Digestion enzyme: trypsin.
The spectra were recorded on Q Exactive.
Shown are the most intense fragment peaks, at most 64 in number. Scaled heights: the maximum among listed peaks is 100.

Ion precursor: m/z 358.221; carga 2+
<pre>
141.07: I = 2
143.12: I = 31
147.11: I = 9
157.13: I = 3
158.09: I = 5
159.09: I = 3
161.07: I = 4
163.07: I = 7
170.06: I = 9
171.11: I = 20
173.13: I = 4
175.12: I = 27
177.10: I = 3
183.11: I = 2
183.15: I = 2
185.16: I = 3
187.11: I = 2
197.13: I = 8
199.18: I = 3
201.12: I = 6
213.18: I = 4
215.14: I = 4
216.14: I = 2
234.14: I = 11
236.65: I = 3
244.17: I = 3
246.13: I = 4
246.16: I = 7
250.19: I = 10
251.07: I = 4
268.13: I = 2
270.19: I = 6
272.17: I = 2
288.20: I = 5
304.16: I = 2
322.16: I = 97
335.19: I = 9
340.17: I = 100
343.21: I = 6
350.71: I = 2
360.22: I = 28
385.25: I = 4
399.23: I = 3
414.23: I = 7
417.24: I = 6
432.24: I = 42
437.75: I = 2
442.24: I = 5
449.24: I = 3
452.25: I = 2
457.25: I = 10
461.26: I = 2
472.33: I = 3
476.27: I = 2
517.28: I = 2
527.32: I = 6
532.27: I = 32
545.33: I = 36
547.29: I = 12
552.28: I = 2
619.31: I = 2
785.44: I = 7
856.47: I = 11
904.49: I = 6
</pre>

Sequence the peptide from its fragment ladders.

The neutral mass is 714.427 Da for the 2+ precursor at m/z 358.221.

y ladder (C-terminus first), start = water + proton (19.018):
y1 147.11: +128.09 = K
y2 234.14: +87.03 = S
y3 335.19: +101.05 = T
y4 432.24: +97.05 = P
y5 545.33: +113.09 = L/I
Step from the last y ion to MH+: 170.10 = tentatively A + V, or G + L/I, order unknown

Reading, N- to C-terminus: <gap 170.10>LPTSK (unresolved stretches are given as masses). Leu and Ile weigh the same, so both are written L.

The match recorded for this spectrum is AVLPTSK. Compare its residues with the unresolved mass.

The gap of 170.10 is AV, calculated 170.106.
The whole peptide comes to 714.428 Da, against 714.427 measured.

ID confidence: 98%
Interpreted peaks: 143.12 (a2); 147.11 (y1); 171.11 (b2); 216.14 (y2-H2O); 234.14 (y2); 335.19 (y3); 414.23 (y4-H2O); 432.24 (y4); 527.32 (y5-H2O); 545.33 (y5)